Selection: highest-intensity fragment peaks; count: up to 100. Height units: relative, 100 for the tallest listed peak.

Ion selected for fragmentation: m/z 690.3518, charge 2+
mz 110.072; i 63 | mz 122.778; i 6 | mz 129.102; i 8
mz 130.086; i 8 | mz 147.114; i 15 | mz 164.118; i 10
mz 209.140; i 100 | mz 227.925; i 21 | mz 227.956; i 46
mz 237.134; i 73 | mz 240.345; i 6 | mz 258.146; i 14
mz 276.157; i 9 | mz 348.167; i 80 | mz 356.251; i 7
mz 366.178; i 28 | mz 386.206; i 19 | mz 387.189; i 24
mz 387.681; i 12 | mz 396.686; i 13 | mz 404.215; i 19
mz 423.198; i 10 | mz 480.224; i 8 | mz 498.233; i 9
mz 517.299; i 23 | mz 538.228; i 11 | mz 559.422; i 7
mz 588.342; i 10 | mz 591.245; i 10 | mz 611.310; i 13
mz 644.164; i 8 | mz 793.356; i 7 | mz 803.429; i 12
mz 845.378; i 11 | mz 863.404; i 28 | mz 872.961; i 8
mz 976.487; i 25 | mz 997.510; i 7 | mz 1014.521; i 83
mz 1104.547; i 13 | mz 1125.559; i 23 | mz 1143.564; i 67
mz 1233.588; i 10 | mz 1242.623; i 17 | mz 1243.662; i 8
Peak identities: 147.114 y1, 276.157 y2, 404.215 y3, 517.299 y4, 588.342 y5, 803.429 y7, 1014.521 y9, 1143.564 y10, 1242.623 y11, 237.134 b2, 366.178 b3, 396.686 b7^2+, 863.404 b8, 976.487 b9, 1104.547 b10, 1233.588 b11, 129.102 y1-H2O, 130.086 y1-NH3, 258.146 y2-H2O, 386.206 y3-H2O, 387.189 y3-NH3, 997.510 y9-NH3, 1125.559 y10-H2O, 348.167 b3-H2O, 387.681 b7-H2O^2+, 423.198 b8-H2O^2+, 209.140 a2, 498.233 int(PNNTA), 110.072 immonium H
Leading candidate: HVEPNNTAIQEK, probability 99%
Formula: C58H94N18O21
Mass error: +3.6 ppm
Share of listed intensity explained: 82%
Bonds covered: 9 of 11
Protein match: Hydroxyacylglutathione hydrolase, mitochondrial (Hagh, A0A0A7HSI1)
Precursor neutral mass: 1378.689 Da

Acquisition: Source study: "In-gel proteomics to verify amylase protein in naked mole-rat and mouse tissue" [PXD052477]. Species listed for the study: Mus musculus and Heterocephalus glaber. Experimental condition: extract: in-gel tryptic digest. Peptides were generated by digestion with trypsin. Data were collected with HCD fragmentation on Orbitrap Exploris 480.